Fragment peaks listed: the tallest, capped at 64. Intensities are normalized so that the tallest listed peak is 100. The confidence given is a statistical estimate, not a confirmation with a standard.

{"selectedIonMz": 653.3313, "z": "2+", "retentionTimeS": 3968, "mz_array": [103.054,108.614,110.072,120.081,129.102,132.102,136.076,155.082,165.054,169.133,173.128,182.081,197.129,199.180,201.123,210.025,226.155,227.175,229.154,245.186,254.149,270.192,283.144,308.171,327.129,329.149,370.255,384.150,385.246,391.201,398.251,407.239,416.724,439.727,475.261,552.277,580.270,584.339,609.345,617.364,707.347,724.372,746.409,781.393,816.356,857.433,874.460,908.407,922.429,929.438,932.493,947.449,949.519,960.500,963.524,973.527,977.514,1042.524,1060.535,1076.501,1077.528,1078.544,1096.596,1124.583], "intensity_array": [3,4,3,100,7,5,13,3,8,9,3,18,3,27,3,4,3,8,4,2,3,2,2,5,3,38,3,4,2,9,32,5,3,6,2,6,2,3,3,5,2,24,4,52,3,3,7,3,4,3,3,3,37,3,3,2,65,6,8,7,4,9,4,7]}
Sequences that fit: {"RIQPNDGPVFY": "99%"}
Modified residues: none | Elemental formula: C60H88N16O17 | Theoretical neutral mass: 1304.6513 Da | Explained intensity: 70% | Cleavages seen: 8 of 10 | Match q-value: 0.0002 | Species: Homo sapiens | Observed mass: 1304.648 Da
Fragment annotation: {"120.081": "immonium F", "136.076": "immonium Y", "155.082": "internal GP", "169.133": "internal PV-CO", "182.081": "y1+", "197.129": "internal PV", "254.149": "internal GPV", "270.192": "b2+", "327.129": "internal PND", "329.149": "y2+", "370.255": "a3+", "384.150": "internal PNDG", "391.201": "b7++", "398.251": "b3+", "439.727": "b8++", "580.270": "internal PNDGPV", "609.345": "b5+", "707.347": "b6-NH3+", "724.372": "b6+", "781.393": "b7+", "908.407": "y8+", "949.519": "a9+", "977.514": "b9+", "1124.583": "b10+"}

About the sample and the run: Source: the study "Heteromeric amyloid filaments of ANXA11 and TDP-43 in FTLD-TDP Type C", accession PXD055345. The biological material was derived from Homo sapiens. Recorded for this sample: material: prefrontal cortex, sarkosyl-insoluble filament extract; clinical group: FTLD-TDP type C; extract: sarkosyl-insoluble, chymotrypsin digest; fraction: 2. Digest: chymotrypsin. The mass spectrometer used was Q Exactive Plus, with HCD as the fragmentation method.